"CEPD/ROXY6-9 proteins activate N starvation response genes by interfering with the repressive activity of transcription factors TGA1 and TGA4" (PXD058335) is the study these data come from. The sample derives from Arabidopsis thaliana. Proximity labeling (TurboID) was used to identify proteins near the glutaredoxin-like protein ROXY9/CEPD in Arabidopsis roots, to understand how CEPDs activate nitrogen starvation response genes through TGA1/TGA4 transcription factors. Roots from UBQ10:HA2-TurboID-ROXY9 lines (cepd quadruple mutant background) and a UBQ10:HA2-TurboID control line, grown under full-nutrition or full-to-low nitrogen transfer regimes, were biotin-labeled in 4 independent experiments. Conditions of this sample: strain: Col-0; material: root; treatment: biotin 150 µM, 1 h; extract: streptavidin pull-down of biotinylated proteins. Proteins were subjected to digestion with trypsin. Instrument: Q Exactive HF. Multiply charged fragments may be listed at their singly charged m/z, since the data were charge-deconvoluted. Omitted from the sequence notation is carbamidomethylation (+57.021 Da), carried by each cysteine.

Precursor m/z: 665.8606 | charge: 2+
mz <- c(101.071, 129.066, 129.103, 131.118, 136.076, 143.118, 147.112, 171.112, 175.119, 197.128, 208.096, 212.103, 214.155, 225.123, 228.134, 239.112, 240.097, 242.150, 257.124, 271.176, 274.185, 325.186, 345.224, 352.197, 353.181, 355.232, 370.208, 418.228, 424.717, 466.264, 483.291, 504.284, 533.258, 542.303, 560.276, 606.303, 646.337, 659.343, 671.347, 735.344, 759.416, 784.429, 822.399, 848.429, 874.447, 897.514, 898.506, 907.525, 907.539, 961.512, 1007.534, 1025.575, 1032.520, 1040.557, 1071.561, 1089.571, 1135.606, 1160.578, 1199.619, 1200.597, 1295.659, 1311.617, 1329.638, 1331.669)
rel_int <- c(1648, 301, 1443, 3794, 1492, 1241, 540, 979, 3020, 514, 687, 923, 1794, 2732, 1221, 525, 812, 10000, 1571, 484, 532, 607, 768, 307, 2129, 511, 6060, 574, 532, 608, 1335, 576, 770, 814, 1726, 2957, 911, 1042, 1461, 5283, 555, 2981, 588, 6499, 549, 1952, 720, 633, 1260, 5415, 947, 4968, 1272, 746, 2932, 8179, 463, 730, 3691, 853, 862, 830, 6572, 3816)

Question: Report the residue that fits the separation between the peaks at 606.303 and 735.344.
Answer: Subtraction gives 129.041, which matches the residue mass of glutamate (E) (129.043).

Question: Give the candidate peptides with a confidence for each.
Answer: IQQLLENM(ox)AVR, probability 99%

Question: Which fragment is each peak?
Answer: b2+ 242.150, y9+ 1089.571, y7+ 848.429, b3+ 370.208, y8+ 961.512, y6+ 735.344, y9-CH4SO+ 1025.575, y10-H2O+ 1199.619, y1+ 175.119, y7-CH4SO+ 784.429, y5+ 606.303, y9-H2O+ 1071.561, b2-NH3+ 225.123, b3-NH3+ 353.181, y8-CH4SO+ 897.514, a2+ 214.155, immonium Q 101.071, int(QQ) 257.124, y6-CH4SO+ 671.347, b4+ 483.291, int(AV-CO) 143.118, int(AV) 171.112, y10-NH3+ 1200.597, y5-CH4SO+ 542.303, y3+ 345.224, b4-NH3+ 466.264, y2+ 274.185, y7++ 424.717, int(QLL) 355.232, b3-H2O+ 352.197